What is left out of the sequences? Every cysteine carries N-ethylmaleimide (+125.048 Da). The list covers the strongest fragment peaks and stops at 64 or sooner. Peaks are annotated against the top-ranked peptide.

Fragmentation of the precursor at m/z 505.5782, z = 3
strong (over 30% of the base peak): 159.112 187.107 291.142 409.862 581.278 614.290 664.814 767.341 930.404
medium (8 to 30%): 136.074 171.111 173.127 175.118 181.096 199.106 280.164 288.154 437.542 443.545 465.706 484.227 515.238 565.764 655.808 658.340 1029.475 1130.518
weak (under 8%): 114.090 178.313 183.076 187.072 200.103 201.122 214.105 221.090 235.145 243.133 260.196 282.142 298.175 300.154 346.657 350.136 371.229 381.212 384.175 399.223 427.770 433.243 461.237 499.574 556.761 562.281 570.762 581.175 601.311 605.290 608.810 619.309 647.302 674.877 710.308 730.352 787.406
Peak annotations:
175.118,y1 +R
214.105,y3++ +HD
484.227,y4 +G
581.278,y5 +P
291.142,y5++
767.341,y7 +GE
384.175,y7++
930.404,y8 +Y
465.706,y8++
1029.475,y9 +V
515.238,y9++
1130.518,y10 +T
565.764,y10++
614.290,y11++ +P
409.862,y11+++
664.814,y12++ +T
443.545,y12+++
187.107,b2 +SV
288.154,b3 +T
346.657,y6-H2O++
556.761,y10-H2O++
605.290,y11-H2O++
655.808,y12-H2O++
787.406,b8-H2O
159.112,a2
499.574,parent-H2O+++
171.111,int TP-CO
173.127,int VT-CO
181.096,int TP-H2O
187.072,int GE
199.106,int TP
201.122,int VT
221.090,int YG
280.164,int VTP-H2O
282.142,int TPT-H2O
298.175,int VTP
300.154,int TPT
350.136,int YGE
399.223,int VTPT
461.237,int PTVY
647.302,int PTVYGE
136.074,immonium Y
Peptide matches:
#1 SVTPTVYGEPGHDR [0.99]
Modified residues: none
Molecular formula: C65H99N19O23
Theoretical neutral mass: 1513.7161 Da
Precursor error: -2.2 ppm
Share of listed intensity explained: 89%
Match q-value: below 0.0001
Observed mass: 1513.713 Da
Stretches of unproven order: S1-V2, G8-E9, H12-D13

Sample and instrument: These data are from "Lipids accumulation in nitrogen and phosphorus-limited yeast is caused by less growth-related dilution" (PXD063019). Organisms in this study: Yarrowia lipolytica and Rhodotorula toruloides. Experimental condition: strain: IFO0880; material: cells; method: label-free data-dependent acquisition, Orbitrap Fusion Lumos. Digest: trypsin. Peptide fragmentation: HCD.